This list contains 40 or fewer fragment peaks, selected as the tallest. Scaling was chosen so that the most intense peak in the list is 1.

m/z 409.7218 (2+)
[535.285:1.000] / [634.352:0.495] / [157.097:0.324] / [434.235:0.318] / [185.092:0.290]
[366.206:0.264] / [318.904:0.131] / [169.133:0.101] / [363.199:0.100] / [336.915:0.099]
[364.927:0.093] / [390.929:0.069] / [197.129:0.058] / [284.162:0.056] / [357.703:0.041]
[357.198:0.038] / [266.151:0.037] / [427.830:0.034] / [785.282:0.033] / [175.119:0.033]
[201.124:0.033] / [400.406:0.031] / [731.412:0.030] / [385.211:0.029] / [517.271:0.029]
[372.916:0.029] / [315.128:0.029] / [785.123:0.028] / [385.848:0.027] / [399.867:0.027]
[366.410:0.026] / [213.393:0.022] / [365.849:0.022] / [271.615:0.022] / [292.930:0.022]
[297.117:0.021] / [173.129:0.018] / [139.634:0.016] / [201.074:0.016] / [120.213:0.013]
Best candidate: SPVTATSR [99%]
Elemental formula: C33H59N11O13
Error: -0.4 ppm
Explained intensity: 79%
Cleavages seen: 6 of 7
Source protein: Jupiter microtubule associated homolog 2 (JPT2, Q9H910)
Organism: Homo sapiens
Observed mass: 817.429 Da
Order not shown by the fragments: T6-S7
Fragment matches: 175.12 = y1 +R | 363.20 = y3 +TS | 434.24 = y4 +A | 535.29 = y5 +T | 634.35 = y6 +V | 731.41 = y7 +P | 366.21 = y7++ | 185.09 = b2 +SP | 284.16 = b3 +V | 385.21 = b4 +T | 517.27 = y5-H2O | 357.20 = y7-H2O++ | 266.15 = b3-H2O | 157.10 = a2 | 169.13 = int. PV-CO | 173.13 = int. VT-CO | 197.13 = int. PV | 201.12 = int. VT

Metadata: Sampled organism(s): Homo sapiens. MS/MS fragmentation: HCD.